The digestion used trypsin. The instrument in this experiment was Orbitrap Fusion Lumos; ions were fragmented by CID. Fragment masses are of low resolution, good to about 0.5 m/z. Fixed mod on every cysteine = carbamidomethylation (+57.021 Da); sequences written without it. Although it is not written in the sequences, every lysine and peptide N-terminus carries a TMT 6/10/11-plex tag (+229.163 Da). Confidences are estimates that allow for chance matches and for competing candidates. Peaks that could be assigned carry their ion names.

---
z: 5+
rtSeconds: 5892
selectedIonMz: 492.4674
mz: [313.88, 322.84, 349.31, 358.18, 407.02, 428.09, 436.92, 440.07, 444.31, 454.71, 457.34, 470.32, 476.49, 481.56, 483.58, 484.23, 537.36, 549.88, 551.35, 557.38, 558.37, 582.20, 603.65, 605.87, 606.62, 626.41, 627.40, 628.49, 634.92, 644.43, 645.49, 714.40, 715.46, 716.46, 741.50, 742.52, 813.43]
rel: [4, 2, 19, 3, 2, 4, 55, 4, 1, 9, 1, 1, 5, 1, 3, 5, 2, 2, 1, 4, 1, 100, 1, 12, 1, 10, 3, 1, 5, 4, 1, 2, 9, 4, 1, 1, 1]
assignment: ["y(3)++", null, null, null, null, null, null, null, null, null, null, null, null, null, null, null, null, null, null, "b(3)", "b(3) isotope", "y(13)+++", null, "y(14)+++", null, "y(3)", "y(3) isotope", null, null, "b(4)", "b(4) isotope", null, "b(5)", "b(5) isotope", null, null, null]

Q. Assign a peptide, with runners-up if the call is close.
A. VDISAPDVDVHGPDWHLK
How sure: 0.98

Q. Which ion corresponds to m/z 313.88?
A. m/z 313.88 = y(3)++; the last 3 residues (HLK), charge 2+.

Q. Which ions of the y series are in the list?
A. y3, y13 and y14.

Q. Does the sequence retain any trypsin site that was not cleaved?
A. It has none.